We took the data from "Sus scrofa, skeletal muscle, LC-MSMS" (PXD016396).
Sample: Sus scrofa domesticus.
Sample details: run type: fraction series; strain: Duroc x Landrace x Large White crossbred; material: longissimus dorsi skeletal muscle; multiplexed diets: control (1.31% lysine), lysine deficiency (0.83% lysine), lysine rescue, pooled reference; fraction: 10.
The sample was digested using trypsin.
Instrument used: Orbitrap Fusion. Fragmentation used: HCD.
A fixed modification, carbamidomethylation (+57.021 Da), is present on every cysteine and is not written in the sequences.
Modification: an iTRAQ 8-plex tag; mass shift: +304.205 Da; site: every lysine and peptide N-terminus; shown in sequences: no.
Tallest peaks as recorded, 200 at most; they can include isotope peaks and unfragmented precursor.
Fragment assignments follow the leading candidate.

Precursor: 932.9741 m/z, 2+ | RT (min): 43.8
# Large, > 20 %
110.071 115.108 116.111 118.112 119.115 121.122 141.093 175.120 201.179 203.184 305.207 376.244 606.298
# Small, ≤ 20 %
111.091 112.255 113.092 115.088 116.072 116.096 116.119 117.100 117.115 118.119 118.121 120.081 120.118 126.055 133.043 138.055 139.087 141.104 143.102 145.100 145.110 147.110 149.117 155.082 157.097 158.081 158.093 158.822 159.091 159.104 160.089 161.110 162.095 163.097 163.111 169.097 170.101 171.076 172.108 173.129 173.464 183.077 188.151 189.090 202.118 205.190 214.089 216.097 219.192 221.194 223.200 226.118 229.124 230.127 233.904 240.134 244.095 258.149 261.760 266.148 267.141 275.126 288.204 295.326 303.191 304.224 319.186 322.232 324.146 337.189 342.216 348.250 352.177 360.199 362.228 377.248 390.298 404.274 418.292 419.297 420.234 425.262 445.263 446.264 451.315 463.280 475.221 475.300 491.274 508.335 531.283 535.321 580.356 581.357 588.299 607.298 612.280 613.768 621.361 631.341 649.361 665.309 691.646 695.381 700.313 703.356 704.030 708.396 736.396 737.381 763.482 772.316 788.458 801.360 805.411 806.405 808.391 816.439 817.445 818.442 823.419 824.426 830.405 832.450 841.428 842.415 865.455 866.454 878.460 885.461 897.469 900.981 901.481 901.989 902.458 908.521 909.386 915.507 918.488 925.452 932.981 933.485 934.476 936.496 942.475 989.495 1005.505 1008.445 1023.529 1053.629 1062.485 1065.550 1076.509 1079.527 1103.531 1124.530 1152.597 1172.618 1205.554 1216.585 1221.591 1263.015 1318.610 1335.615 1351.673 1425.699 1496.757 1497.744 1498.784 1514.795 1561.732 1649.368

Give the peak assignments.
* 451.315 = y1 +K
* 580.356 = y2 +E
* 695.381 = y3 +D
* 842.415 = y4 +M[Oxidation]
* 1216.585 = y8
* 376.244 = b1 +A
* 463.280 = b2 +S
* 649.361 = b3 +W
* 736.396 = b4 +S
* 823.419 = b5 +S
* 936.496 = b6 +L
* 1023.529 = b7 +S
* 865.455 = y5-64
* 1152.597 = y8-64
* 1425.699 = y10-64
* 445.263 = b2-18
* 631.341 = b3-18
* 805.411 = b5-18
* 918.488 = b6-18
* 1005.505 = b7-18
* 1221.591 = b9-64
* 348.250 = a1
* 621.361 = a3
* 708.396 = a4
* 900.981 = precursor-64(2+)
* 932.981 = precursor(2+)
* 159.091 = immonium W
* 115.108 = tag reporter
* 116.111 = tag reporter
* 116.119 = tag reporter
* 117.115 = tag reporter
* 118.112 = tag reporter
* 118.119 = tag reporter
* 118.121 = tag reporter
* 119.115 = tag reporter
* 120.118 = tag reporter
* 121.122 = tag reporter
* 377.248 = b1 isotope
* 446.264 = b2-18 isotope
* 581.357 = y2 isotope
* 824.426 = b5 isotope
* 901.481 = precursor-64(2+) isotope
* 901.989 = precursor-64(2+) 2nd isotope

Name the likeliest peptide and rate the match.
ASWSSLSM[Oxidation]DEK - 99%